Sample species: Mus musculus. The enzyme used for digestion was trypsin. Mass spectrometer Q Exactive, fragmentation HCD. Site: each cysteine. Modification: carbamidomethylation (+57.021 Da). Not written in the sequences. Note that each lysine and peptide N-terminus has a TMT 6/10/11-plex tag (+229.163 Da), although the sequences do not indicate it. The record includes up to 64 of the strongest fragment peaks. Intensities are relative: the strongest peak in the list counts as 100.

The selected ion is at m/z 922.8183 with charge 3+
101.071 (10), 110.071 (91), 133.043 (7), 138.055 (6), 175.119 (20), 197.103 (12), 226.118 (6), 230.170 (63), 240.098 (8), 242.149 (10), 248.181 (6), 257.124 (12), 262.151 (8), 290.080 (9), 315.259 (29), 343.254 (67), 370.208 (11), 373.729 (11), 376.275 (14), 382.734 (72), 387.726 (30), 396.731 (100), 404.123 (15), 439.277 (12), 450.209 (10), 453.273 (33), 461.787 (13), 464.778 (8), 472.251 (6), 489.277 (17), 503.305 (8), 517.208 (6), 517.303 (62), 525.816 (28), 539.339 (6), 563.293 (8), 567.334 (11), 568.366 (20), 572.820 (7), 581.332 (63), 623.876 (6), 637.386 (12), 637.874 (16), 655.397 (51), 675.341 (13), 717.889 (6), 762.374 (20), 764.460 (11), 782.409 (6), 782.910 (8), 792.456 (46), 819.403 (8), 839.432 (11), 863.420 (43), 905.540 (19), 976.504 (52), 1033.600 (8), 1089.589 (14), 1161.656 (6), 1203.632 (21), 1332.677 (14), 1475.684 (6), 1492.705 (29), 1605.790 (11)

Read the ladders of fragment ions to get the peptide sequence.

With m/z 922.8183 and charge 3+, the precursor has a neutral mass of 2765.433 Da.

We read the y series from the C-terminus, starting from water plus a proton (19.018):
y1 175.119: +156.101 = R
y2 262.151: +87.032 = S
y4 489.277: +227.126 = possibly A + R, or L/I + N, or Q + V (order not shown)
y ion 675.341: +186.064 = possibly W, or A + D, or E + G (order not shown)
y ion 762.374: +87.033 = S
y ion 863.420: +101.046 = T
y ion 976.504: +113.084 = L/I
y ion 1089.589: +113.085 = L/I
y ion 1203.632: +114.043 = N
y ion 1332.677: +129.045 = E
y ion 1492.705: +160.028 = C(+57.02)
y ion 1605.790: +113.085 = L/I
Beyond the last y ion, up to the whole peptide (MH+): 1160.65 = a gap, left open

b ladder from the N-terminus, baseline proton = 1.007:
b1 343.254: +342.247 = L/I with the terminal +229.16
b3 568.366: +225.112 = possibly P + Q (order not shown)
b4 655.397: +87.031 = S
b5 792.456: +137.059 = H
b6 905.540: +113.084 = L/I
b7 1033.600: +128.060 = Q
b8 1161.656: +128.056 = Q

Combined: L<225.112>SHLQQLCENLLTS<186.064><227.126>SR. These steps give only the mass of each gap. L = Leu or Ile.

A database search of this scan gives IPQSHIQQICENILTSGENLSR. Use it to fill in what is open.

Gap 225.112 -> PQ (225.111)
Gap 186.064 -> GE (186.064)
Gap 227.126 -> NL (227.127)
Its calculated mass is 2765.433 Da, and the precursor gives 2765.433.

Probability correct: 0.99
Fragment matches: 175.119: y1, 262.151: y2, 489.277: y4, 675.341: y6, 762.374: y7, 863.420: y8, 976.504: y9, 1089.589: y10, 1203.632: y11, 1332.677: y12, 1492.705: y13, 1605.790: y14, 343.254: b1, 568.366: b3, 655.397: b4, 792.456: b5, 396.731: b5^2+, 905.540: b6, 453.273: b6^2+, 1033.600: b7, 517.303: b7^2+, 1161.656: b8, 581.332: b8^2+, 637.874: b9^2+, 717.889: b10^2+, 782.409: b11^2+, 839.432: b12^2+, 472.251: y4-17, 1475.684: y13-17, 637.386: b4-18, 387.726: b5-18^2+, 572.820: b8-17^2+, 315.259: a1, 764.460: a5, 226.118: int(PQ), 242.149: int(IQ), 257.124: int(QQ), 290.080: int(CE), 370.208: int(IQQ), 404.123: int(CEN), 450.209: int(PQSH), 517.208: int(ICEN), 563.293: int(PQSHI), 101.071: imm Q, 110.071: imm H, 133.043: imm C(cam), 230.170: intact tag, 782.910: b11^2+ isotope